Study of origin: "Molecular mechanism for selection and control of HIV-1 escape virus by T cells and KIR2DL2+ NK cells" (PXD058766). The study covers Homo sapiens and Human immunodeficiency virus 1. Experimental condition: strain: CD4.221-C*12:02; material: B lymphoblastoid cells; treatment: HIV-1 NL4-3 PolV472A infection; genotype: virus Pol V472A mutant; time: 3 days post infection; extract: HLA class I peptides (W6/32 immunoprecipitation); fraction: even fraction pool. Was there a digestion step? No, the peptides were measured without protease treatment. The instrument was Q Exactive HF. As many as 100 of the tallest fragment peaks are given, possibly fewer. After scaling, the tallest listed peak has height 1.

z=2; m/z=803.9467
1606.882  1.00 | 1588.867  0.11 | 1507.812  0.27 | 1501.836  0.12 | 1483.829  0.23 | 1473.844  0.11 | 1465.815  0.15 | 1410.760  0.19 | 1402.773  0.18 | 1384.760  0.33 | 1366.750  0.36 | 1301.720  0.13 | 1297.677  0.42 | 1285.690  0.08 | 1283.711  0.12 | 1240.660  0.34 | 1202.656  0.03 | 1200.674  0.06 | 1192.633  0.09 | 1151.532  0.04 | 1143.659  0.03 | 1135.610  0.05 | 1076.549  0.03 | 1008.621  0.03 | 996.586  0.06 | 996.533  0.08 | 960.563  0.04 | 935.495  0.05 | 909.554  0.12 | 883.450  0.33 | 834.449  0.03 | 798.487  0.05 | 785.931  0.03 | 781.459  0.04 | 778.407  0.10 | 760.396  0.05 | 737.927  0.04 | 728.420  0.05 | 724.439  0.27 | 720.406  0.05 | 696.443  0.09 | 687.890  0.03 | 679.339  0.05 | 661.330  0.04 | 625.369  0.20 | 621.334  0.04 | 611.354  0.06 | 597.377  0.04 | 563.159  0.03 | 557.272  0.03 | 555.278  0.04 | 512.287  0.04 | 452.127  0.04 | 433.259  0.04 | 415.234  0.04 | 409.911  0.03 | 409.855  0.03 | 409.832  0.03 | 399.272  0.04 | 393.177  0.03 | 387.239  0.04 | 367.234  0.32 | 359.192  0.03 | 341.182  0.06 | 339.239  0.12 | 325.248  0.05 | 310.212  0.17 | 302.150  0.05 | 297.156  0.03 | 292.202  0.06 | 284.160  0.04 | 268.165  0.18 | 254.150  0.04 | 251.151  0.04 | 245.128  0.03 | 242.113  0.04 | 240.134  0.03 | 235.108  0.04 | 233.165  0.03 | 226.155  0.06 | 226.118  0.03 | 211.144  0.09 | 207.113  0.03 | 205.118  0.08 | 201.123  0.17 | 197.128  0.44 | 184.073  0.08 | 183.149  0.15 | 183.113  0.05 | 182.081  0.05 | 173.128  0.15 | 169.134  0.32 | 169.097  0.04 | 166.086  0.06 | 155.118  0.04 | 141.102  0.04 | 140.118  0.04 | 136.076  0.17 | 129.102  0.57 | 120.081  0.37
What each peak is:
120.081	imm F
169.134	a2
173.128	internal-TV-CO
183.113	internal-TV-H2O
183.149	internal-PL-CO
197.128	b2
201.123	internal-TV
205.118	y2
207.113	internal-SF-CO
211.144	internal-PL
235.108	internal-SF
245.128	internal-PF
268.165	internal-PLG
292.202	b3-H2O
302.150	internal-GPF
310.212	b3
339.239	a4
359.192	internal-GTTV
367.234	b4
393.177	internal-SFGT
415.234	internal-LGPF
512.287	internal-PLGPF
611.354	b6
625.369	internal-PLGPFL
696.443	a7
724.439	b7
781.459	b8
883.450	y9
909.554	b9
996.533	y10
996.586	b10
1143.659	b11
1200.674	b12
1240.660	y12
1283.711	b13-H2O
1297.677	y13
1301.720	b13
1384.760	b14-H2O
1402.773	b14
1410.760	y14
1473.844	a15
1483.829	b15-H2O
1501.836	b15
1507.812	y15
1606.882	p
Proposed peptide: VPLGPFLGKSFGTTVS 99%
Modifications: none | Monoisotopic mass: 1605.8766 Da | Error: +1.4 ppm | Matched intensity: 69% | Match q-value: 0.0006 | Protein: Fumarylacetoacetase (FAH, P16930) | Location: 245-260 | Species: Homo sapiens | Measured neutral mass: 1605.879 Da